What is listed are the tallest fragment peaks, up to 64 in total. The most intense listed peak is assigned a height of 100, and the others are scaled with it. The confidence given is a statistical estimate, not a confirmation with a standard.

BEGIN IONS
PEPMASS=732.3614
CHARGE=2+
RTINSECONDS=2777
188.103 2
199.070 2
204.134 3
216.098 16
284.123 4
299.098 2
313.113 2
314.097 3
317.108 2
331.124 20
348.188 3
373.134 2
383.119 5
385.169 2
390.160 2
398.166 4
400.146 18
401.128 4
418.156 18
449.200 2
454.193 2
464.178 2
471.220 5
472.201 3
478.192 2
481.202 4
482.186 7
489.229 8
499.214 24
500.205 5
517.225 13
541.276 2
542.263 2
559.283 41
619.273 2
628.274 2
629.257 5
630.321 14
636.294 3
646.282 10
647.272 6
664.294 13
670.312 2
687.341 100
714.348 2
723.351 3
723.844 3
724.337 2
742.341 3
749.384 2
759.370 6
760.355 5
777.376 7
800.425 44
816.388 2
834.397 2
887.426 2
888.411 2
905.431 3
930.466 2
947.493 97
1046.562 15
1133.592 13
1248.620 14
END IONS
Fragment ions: y2 at 204.134; y4 at 348.188; y6 at 559.283; y7 at 630.321; y8 at 687.341; y9 at 800.425; y10 at 947.493; y11 at 1046.562; y12 at 1133.592; y13 at 1248.620; b2 at 216.098; b3 at 331.124; b4 at 418.156; b5 at 517.225; b6 at 664.294; b7 at 777.376; b8 at 834.397; b9 at 905.431; y6-H2O at 541.276; y8-NH3 at 670.312; y10-NH3 at 930.466; b2-NH3 at 199.070; b3-H2O at 313.113; b3-NH3 at 314.097; b4-H2O at 400.146; b4-NH3 at 401.128; b5-H2O at 499.214; b6-H2O at 646.282; b6-NH3 at 647.272; b7-H2O at 759.370; b7-NH3 at 760.355; b8-H2O at 816.388; b9-H2O at 887.426; b9-NH3 at 888.411; a2 at 188.103; a4 at 390.160; a5 at 489.229; a6 at 636.294; a7 at 749.384; prec-H2O++ at 723.351; prec-NH3++ at 723.844; internal NDS-H2O at 299.098; internal NDS at 317.108; internal DSVF at 449.200
Candidates, best first:
1. TNDSVFIGAPNGSGK [near certain]
Modifications: none; Theoretical neutral mass: 1462.7052 Da; Precursor mass error: +2.1 ppm; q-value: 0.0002; Taxon: Schizosaccharomyces pombe; Order not shown by the fragments: T1-N2, P10-N11, G12-S13, G14-K15

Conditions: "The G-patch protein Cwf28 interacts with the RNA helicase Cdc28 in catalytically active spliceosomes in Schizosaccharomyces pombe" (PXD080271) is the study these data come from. The material is from Schizosaccharomyces pombe. Sample details: strain: h- cwf28-TAP::KanMX4; genotype: Cwf28 C-terminally TAP-tagged; material: tandem affinity purification eluate from cells; treatment: bait: Cwf28-TAP; medium: YE + 5S, 32 °C; extract: tandem affinity purification, tryptic digest. Digestion: trypsin. The instrument in this experiment was LTQ Orbitrap Elite; ions were fragmented by HCD.